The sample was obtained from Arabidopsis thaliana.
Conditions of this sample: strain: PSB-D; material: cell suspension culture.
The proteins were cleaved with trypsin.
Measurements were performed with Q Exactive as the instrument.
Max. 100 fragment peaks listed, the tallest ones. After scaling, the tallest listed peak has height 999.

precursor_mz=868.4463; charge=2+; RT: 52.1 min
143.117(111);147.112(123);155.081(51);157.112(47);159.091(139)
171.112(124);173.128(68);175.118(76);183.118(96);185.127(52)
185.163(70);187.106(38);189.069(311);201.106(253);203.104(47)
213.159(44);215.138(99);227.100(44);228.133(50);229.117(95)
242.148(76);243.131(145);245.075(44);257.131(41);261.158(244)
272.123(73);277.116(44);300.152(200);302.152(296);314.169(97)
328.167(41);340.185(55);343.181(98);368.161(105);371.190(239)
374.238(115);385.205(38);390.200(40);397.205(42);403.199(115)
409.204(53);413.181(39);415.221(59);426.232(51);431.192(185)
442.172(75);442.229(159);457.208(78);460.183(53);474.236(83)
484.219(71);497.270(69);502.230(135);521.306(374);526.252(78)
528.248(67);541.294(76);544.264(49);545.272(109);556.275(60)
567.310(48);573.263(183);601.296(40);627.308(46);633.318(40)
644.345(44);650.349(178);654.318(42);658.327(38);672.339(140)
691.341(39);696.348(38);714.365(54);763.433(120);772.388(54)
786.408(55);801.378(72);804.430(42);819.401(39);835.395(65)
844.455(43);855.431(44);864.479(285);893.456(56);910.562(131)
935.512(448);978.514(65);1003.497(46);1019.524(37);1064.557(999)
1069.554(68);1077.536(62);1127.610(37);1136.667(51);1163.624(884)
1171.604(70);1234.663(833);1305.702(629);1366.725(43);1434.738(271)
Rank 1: MGLEAAVEATLEFLNK
Est. probability: 99%
Could also be: n/a
Mods: none
Molecular formula: C77H126N18O25S
Precursor mass error: -4.7 ppm
Share of listed intensity explained: 70%
Residues the ladder does not order: M1-G2
Peak annotations:
143.117	internal-GL-CO
147.112	y1+
171.112	internal-GL
189.069	b2+
215.138	internal-TL
228.133	internal-LN
229.117	internal-VE
242.148	internal-AAV
243.131	internal-LE
261.158	y2+
272.123	internal-EAA
277.116	internal-EF
300.152	internal-GLE
302.152	b3+
314.169	internal-LEA
371.190	internal-GLEA
374.238	y3+
385.205	internal-LEAA
390.200	internal-LEF
403.199	a4+
413.181	b4-H2O+
431.192	b4+
474.236	a5+
484.219	b5-H2O+
502.230	b5+
521.306	y4+
545.272	a6+
573.263	b6+
633.318	y5-NH3+
644.345	y12-H2O++
650.349	y5+
672.339	b7+
763.433	y6+
801.378	b8+
864.479	y7+
935.512	y8+
1064.557	y9+
1163.624	y10+
1234.663	y11+
1305.702	y12+
1434.738	y13+